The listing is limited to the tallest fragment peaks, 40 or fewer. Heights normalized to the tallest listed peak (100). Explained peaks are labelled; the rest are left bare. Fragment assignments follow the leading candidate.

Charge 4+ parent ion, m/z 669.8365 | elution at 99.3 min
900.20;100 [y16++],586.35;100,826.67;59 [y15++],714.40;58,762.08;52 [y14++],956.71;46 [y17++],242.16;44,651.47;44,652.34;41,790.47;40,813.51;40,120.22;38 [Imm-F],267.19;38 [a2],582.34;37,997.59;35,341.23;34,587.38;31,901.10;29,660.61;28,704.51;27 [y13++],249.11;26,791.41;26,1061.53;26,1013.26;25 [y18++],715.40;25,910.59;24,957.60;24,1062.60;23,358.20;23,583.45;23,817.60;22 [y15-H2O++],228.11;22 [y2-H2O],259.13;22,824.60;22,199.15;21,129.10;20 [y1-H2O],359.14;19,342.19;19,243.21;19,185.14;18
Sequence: FFEEVLLFEDELHDHGVSSLSVK (90%)
Chemical formula: C123H182N28O39
Calculated mass: 2675.3119 Da
Mass error: +1.9 ppm
Intensity explained: 33%
Bond coverage: 6 of 22
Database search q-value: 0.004
Measured neutral mass: 2675.317 Da
Order taken from the database: F1-V5, E11-K23

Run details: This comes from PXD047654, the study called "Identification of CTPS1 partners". Sample: Homo sapiens. Conditions of this sample: strain: HEK293T; material: cells; extract: GFP-Trap immunoprecipitate, on-bead tryptic digest. Enzyme used for proteolysis: trypsin. Acquired on Orbitrap Fusion with HCD. Low-resolution MS/MS; allow 0.5 m/z on fragment masses.